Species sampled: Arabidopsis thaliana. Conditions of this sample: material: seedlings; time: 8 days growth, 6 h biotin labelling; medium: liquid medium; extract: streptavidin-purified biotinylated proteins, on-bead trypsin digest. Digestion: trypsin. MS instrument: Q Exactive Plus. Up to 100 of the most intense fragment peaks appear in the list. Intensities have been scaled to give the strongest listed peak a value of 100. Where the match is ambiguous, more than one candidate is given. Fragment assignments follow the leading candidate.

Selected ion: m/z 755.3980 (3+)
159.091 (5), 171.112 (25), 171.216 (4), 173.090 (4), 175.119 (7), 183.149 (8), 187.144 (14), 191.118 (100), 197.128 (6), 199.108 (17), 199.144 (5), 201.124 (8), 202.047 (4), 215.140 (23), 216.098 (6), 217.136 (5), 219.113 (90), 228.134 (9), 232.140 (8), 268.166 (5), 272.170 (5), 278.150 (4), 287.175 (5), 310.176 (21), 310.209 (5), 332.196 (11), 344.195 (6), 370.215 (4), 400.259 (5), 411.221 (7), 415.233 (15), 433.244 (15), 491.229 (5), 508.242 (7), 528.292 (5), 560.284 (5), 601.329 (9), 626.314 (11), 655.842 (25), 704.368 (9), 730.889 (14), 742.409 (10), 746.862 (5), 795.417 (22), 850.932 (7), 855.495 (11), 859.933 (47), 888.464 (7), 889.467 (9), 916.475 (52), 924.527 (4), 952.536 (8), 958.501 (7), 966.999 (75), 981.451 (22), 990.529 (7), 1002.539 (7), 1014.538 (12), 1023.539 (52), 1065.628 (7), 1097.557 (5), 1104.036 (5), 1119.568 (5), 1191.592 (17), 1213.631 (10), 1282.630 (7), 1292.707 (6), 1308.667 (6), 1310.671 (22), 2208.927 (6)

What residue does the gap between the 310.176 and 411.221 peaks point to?
Gap: 101.045 | Match: threonine (T) | Residue mass: 101.048

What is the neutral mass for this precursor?
That works out to 2263.172 Da: (m/z − 1.00728) × 3.

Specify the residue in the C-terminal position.
Lysine, i.e. K.

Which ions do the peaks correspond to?
mz,ion
310.176,y_2
411.221,y_3
626.314,y_5
981.451,y_8
491.229,y_8 2+
1191.592,y_10
730.889,y_12 2+
795.417,y_13 2+
859.933,y_14 2+
916.475,y_15 2+
966.999,y_16 2+
1023.539,y_17 2+
219.113,b_2
332.196,b_3
433.244,b_4
508.242,y_4-NH3
850.932,y_14-H2O 2+
1014.538,y_17-H2O 2+
415.233,b_4-H2O
528.292,b_9-H2O 2+
191.118,a_2
187.144,int. LT-CO
197.128,int. LT-H2O
215.140,int. LT
216.098,int. TN

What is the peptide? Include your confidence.
AFLTLEELRPLPEETNTYK - near certain

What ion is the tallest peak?
m/z 191.118 is due to a_2, that is, the first 2 residues (AF), charge 1+, minus CO.